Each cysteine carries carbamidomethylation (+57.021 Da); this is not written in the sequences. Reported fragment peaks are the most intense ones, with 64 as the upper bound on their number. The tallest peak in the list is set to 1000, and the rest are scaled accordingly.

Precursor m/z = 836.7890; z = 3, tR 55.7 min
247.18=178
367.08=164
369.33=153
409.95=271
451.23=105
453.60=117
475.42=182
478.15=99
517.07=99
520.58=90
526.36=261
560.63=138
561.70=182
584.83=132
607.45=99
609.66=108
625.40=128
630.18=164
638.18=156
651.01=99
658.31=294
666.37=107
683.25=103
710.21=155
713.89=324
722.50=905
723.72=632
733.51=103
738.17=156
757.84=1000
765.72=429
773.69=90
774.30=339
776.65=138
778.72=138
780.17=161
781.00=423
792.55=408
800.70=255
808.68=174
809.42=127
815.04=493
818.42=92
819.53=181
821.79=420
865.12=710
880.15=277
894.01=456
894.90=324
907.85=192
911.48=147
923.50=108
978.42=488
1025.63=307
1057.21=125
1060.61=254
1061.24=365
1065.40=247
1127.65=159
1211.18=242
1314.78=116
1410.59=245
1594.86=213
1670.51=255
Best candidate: [Gln->pyro-Glu]-QGVQGIADLISKPGVINLDFADVR (99%)
Mods: cyclisation to pyroglutamate on the N-terminus | Chemical formula: C112H182N30O35 | Precursor error: +2.7 ppm | Bonds covered: 10 of 23
Fragment matches:
607.45  y5
475.42  y8(2+) +NLD
609.66  y11(2+) +GVI
658.31  y12(2+) +P
722.50  y13(2+) +K
765.72  y14(2+) +S
1057.21  y20(2+)
865.12  b9
978.42  b10 +I
1065.40  b11 +S
780.17  b16(2+)
894.01  b18(2+) +NL
1060.61  b21(2+) +DFA

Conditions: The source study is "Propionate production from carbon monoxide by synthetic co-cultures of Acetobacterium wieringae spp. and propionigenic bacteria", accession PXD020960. Species in the dataset: Acetobacterium wieringae and Anaerotignum neopropionicum DSM 3847. Cell pellets lysed in SDS buffer with sonication; 60 µg protein run shortly on SDS-PAGE, lane cut into four slices, reduced, alkylated, in-gel trypsin digested, C18 cleanup; nanoLC C18 reversed phase, LTQ-Orbitrap XL positive mode, data-dependent CID MS/MS, label-free quantitation. Conditions of this sample: strain: Acetobacterium wieringae strain JM + Anaerotignum neopropionicum DSM 3847; material: cell pellet; treatment: carbon monoxide with 20 mM acetate; medium: basal medium with 1 mM formate, 0.1 g/L yeast extract, 20 mM acetate, CO/N2/CO2 (50:30:20) headspace; time: day 15; extract: SDS lysate, in-gel trypsin digest; fraction: gel slice 2. The digestion used trypsin. The method of fragmentation was CID. Expect fragment mass errors of up to 0.5 m/z.